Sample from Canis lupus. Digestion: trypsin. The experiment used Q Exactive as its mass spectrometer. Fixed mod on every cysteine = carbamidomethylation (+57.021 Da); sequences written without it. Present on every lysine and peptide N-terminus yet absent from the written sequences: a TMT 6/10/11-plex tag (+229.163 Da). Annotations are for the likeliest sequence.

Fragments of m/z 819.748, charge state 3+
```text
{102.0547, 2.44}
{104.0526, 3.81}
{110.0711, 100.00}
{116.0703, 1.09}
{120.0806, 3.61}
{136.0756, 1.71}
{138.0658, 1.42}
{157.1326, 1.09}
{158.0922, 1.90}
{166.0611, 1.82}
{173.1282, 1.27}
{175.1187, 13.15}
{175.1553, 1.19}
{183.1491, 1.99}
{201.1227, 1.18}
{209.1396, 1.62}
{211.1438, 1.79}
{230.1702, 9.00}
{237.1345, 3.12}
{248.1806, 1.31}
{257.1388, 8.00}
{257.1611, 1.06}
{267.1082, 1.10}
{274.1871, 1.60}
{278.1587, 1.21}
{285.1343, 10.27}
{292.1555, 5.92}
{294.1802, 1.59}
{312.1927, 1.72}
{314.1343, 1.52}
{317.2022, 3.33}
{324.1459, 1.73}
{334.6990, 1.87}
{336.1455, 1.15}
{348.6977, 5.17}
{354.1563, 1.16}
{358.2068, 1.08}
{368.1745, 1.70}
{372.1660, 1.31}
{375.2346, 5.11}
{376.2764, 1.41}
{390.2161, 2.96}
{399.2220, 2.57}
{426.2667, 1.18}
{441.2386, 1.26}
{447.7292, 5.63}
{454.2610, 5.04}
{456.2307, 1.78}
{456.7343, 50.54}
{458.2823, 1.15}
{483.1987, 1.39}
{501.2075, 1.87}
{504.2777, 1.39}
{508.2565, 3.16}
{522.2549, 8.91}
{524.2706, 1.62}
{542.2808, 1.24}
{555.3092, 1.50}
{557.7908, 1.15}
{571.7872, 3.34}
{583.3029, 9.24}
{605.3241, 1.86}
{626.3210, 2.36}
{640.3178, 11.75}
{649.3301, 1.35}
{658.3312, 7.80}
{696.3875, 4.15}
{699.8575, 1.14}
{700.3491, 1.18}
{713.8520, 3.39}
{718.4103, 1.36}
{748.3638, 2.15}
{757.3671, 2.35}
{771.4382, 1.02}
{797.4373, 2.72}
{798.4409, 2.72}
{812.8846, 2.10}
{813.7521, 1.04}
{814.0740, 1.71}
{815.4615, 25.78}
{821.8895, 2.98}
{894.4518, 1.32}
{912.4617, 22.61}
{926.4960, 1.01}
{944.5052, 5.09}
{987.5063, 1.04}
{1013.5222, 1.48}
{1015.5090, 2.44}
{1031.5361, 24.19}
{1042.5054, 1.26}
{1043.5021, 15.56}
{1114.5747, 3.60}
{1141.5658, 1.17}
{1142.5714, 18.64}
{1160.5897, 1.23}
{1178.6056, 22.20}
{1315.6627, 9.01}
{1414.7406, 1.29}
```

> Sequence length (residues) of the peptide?
19 amino acid residues.

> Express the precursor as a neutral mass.
2456.222 Da = 3 × (m/z − 1.00728).

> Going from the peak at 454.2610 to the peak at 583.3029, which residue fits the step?
The spacing comes out at 129.0419. That corresponds to glutamate (E), residue mass 129.0426.

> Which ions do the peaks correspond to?
  175.1187 y1 +R
  274.1871 y2 +V
  375.2346 y3 +T
  504.2777 y4 +E
  605.3241 y5 +T
  718.4103 y6 +L
  815.4615 y7 +P
  944.5052 y8 +E
  1031.5361 y9 +S
  1178.6056 y10 +F
  1315.6627 y11 +H
  658.3312 y11^2+
  1414.7406 y12 +V
  317.2022 b1 +S
  454.2610 b2 +H
  583.3029 b3 +E
  292.1555 b3^2+
  696.3875 b4 +L
  348.6977 b4^2+
  797.4373 b5 +T
  399.2220 b5^2+
  912.4617 b6 +D
  456.7343 b6^2+
  1043.5021 b7 +M
  522.2549 b7^2+
  1142.5714 b8 +V
  571.7872 b8^2+
  640.3178 b9^2+ +H
  713.8520 b10^2+ +F
  757.3671 b11^2+ +S
  821.8895 b12^2+ +E
  158.0922 y1-17
  257.1611 y2-17
  358.2068 y3-17
  798.4409 y7-17
  926.4960 y8-18
  1013.5222 y9-18
  1160.5897 y10-18
  649.3301 y11-18^2+
  390.2161 b5-18^2+
  894.4518 b6-18
  447.7292 b6-18^2+
  748.3638 b11-18^2+
  812.8846 b12-18^2+
  426.2667 a2
  555.3092 a3
  1015.5090 a7
  1114.5747 a8
  814.0740 parent-17^3+
  173.1282 internal TV-28
  183.1491 internal PL-28
  201.1227 internal TV
  209.1396 internal VH-28
  211.1438 internal PL
  237.1345 internal VH
  257.1388 internal HF-28
  267.1082 internal HE
  285.1343 internal HF
  294.1802 internal PLT-18
  312.1927 internal PLT
  314.1343 internal SEP
  354.1563 internal HFS-18
  368.1745 internal MVH
  372.1660 internal HFS
  483.1987 internal DMVH
  501.2075 internal HFSE
  542.2808 internal PLTET
  102.0547 immonium E
  104.0526 immonium M
  110.0711 immonium H
  120.0806 immonium F
  230.1702 intact tag

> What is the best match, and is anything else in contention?
SHELTDMVHFSEPLTETVR
Match probability: 0.99
Runners-up: nothing close

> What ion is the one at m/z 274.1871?
The ion y2 gives the peak at m/z 274.1871; it corresponds to the last 2 residues (VR), charge 1+.

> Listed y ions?
y1, y2, y3, y4, y5, y6, y7, y8, y9, y10, y11 and y12.

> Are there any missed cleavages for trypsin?
It has none.

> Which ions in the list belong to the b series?
b1, b2, b3, b4, b5, b6, b7, b8, b9, b10, b11 and b12.